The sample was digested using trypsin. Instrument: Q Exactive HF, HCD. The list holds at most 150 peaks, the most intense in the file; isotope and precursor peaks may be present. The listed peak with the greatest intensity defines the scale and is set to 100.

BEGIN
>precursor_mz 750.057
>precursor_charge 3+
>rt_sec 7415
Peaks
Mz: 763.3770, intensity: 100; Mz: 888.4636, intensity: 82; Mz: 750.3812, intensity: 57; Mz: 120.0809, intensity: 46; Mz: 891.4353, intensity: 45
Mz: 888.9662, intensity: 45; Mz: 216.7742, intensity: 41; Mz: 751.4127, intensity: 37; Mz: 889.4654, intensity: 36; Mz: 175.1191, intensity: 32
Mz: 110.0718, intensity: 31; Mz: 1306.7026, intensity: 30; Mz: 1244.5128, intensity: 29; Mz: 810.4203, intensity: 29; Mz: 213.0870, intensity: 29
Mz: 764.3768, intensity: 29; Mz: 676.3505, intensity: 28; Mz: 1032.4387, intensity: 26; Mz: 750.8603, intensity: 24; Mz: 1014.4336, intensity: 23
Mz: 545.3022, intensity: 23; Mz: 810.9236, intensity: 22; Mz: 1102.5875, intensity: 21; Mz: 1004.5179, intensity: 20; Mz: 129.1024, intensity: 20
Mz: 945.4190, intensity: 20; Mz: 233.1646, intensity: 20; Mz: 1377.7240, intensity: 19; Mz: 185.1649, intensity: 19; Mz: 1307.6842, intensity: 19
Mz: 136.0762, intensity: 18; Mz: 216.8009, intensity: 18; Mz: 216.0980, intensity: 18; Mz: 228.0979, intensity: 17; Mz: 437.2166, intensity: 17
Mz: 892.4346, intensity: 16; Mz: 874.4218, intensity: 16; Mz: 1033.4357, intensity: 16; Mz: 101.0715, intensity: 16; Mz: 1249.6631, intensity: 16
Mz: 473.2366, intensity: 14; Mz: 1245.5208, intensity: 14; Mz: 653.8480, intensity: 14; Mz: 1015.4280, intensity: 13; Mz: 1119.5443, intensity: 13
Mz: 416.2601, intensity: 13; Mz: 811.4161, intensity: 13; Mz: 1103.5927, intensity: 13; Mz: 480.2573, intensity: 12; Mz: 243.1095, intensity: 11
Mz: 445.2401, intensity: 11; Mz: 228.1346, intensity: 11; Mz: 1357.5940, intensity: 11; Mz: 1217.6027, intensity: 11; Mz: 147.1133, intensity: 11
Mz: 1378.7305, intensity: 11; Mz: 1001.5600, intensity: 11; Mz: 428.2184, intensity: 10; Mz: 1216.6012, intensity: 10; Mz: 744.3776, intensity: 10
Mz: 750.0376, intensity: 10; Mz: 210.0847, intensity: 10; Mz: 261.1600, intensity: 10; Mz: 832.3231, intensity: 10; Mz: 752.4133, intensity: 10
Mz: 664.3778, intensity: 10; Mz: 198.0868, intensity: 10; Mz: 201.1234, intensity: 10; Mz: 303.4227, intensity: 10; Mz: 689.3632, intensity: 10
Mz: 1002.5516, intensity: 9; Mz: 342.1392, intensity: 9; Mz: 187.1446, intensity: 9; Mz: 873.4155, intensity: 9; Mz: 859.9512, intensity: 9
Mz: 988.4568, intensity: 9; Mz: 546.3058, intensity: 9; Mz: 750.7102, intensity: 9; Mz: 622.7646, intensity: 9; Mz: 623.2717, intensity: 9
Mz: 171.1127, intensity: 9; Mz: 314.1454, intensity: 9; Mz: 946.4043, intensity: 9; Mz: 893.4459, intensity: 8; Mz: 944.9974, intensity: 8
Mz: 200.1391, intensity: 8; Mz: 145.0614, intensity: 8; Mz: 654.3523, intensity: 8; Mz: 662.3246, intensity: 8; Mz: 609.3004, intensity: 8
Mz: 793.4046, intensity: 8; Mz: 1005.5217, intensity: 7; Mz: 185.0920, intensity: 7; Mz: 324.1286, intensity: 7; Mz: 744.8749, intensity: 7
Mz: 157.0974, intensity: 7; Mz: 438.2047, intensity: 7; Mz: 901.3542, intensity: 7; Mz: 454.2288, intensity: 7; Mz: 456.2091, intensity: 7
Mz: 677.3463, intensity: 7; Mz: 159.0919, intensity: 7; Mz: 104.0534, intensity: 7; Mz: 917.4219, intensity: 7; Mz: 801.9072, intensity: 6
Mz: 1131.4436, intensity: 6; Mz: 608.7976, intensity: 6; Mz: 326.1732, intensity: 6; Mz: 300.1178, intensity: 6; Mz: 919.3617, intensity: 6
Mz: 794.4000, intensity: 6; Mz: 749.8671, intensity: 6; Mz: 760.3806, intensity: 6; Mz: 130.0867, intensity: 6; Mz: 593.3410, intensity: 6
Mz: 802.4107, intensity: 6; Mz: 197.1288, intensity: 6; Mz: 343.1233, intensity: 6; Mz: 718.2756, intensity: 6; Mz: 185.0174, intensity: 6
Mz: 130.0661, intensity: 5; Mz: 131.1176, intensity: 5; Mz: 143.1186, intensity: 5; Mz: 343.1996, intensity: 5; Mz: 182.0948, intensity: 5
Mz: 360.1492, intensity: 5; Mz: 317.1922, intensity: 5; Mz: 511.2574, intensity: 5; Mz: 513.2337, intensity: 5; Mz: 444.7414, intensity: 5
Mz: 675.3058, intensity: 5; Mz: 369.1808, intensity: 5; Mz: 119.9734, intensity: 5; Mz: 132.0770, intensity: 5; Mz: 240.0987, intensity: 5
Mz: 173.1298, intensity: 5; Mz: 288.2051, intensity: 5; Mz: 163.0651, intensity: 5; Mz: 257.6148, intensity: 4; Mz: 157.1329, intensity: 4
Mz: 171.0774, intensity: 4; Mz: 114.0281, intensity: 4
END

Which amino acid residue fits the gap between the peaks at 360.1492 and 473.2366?
A difference of 113.0874 is observed; it matches leucine or isoleucine (L/I), residue mass 113.0841.

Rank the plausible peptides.
GSTNLGVNQAGFTLHSAIYAAR
Match confidence: almost certain, 99%
Other candidates: none in contention

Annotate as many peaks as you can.
175.1191 y1; 317.1922 y3; 480.2573 y4; 593.3410 y5; 664.3778 y6; 888.4636 y8; 444.7414 y8++; 1001.5600 y9; 1102.5875 y10; 1249.6631 y11; 1306.7026 y12; 653.8480 y12++; 1377.7240 y13; 689.3632 y13++; 810.4203 y15++; 859.9512 y16++; 944.9974 y18++; 145.0614 b2; 360.1492 b4; 473.2366 b5; 801.9072 y15-NH3++; 228.0979 b3-H2O; 342.1392 b4-H2O; 343.1233 b4-NH3; 456.2091 b5-NH3; 513.2337 b6-NH3; 445.2401 a5; 744.3776 p-NH3+++; 314.1454 internal NQA; 101.0715 immonium Q; 110.0718 immonium H; 120.0809 immonium F; 136.0762 immonium Y; 654.3523 y12++ M+1; 802.4107 y15-NH3++ M+1; 810.9236 y15++ M+1; 889.4654 y8 M+1; 1103.5927 y10 M+1; 1378.7305 y13 M+1

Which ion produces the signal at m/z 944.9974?
m/z 944.9974: y18++, the last 18 residues (LGVNQAGFTLHSAIYAAR), charge 2+.

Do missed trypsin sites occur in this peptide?
Zero.